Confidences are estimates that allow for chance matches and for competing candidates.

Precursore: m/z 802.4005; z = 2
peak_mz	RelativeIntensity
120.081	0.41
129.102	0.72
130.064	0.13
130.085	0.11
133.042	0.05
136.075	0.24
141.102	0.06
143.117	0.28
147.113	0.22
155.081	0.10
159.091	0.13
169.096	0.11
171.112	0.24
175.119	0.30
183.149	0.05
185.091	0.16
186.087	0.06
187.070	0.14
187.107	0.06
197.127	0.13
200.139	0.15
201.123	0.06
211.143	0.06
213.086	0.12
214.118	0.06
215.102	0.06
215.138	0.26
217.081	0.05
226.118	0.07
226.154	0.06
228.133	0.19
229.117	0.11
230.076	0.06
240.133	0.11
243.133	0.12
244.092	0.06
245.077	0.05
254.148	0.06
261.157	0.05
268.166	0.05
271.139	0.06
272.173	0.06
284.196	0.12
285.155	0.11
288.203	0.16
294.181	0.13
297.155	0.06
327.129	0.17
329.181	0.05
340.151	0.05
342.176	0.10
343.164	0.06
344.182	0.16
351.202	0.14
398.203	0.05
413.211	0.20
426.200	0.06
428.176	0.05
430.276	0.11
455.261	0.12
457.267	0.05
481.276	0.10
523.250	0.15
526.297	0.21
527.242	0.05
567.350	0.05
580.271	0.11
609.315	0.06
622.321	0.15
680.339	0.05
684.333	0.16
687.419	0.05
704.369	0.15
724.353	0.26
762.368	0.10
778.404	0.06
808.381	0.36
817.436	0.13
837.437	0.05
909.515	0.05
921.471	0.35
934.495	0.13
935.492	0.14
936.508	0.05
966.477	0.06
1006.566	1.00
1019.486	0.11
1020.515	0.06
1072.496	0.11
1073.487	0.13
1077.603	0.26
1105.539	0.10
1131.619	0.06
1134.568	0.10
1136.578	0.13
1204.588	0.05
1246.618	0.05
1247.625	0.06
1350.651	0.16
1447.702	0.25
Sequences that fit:
1) (+57.02)-VPSENVLGEVGDGFK	0.90
Formula: C70H110N18O25
Monoisotopic mass: 1602.7890 Da
Error: -1.6 ppm
Bonds covered: 10 of 14
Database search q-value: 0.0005
From protein: Very long-chain specific acyl-CoA dehydrogenase, mitochondrial (Acadvl, P50544)
Residues: 318-332
Neutral mass: 1602.786 Da
Residues whose order the peaks leave open: S3-E4, N5-V6, G8-E9, G11-D12
Identified fragments: 147.113 = y1; 294.181 = y2; 351.202 = y3; 523.250 = y5; 622.321 = y6; 808.381 = y8; 921.471 = y9; 1134.568 = y11; 1350.651 = y13; 1447.702 = y14; 724.353 = y14^2; 254.148 = b2; 130.085 = y1-NH3; 778.404 = b7-H2O; 129.102 = a1; 226.154 = a2; 230.076 = int GDG; 428.176 = int PSEN; 527.242 = int PSENV; 120.081 = F immonium

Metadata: The sample comes from Mus musculus. Experimental condition: genotype: wild type. The digestion used trypsin. How were the spectra acquired? On Q Exactive Plus, using HCD.